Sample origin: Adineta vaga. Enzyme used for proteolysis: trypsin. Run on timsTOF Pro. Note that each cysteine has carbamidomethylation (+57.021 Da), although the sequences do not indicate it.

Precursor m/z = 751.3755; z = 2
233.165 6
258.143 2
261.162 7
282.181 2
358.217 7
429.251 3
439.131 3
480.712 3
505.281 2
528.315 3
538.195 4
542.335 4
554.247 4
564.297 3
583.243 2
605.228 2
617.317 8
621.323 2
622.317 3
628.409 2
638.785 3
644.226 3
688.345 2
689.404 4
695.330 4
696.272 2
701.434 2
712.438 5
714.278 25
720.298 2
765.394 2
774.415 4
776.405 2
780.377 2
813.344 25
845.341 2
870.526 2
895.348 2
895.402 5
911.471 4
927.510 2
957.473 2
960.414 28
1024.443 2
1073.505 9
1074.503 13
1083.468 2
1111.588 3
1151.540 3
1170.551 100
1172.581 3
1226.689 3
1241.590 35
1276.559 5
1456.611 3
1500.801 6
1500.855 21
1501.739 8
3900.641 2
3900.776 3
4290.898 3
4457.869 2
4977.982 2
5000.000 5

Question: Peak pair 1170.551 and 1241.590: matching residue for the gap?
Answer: The gap amounts to 71.039; the matching residue is alanine (A) at residue mass 71.037.

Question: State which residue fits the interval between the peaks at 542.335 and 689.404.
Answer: The gap amounts to 147.069; the matching residue is phenylalanine (F) at residue mass 147.068.

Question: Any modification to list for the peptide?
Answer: No, nothing to report.

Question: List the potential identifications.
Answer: FLAPLFVCYDEK
Probability: 99%
Other contenders: none

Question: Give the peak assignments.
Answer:
554.247	y4
714.278	y5
813.344	y6
960.414	y7
480.712	y7 2+
1073.505	y8
1170.551	y9
1241.590	y10
261.162	b2
429.251	b4
542.335	b5
689.404	b6
258.143	y2-H2O
696.272	y5-H2O
233.165	a2
1501.739	p
282.181	internal-LAP
439.131	internal-CYD
538.195	internal-VCYD
617.317	internal-PLFVC
780.377	internal-PLFVCY

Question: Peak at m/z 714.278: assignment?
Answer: m/z 714.278 represents y5, namely the last 5 residues (CYDEK), charge 1+.

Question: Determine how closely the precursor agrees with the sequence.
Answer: Referenced to the computed m/z of 751.3734, the error is +2.8 ppm.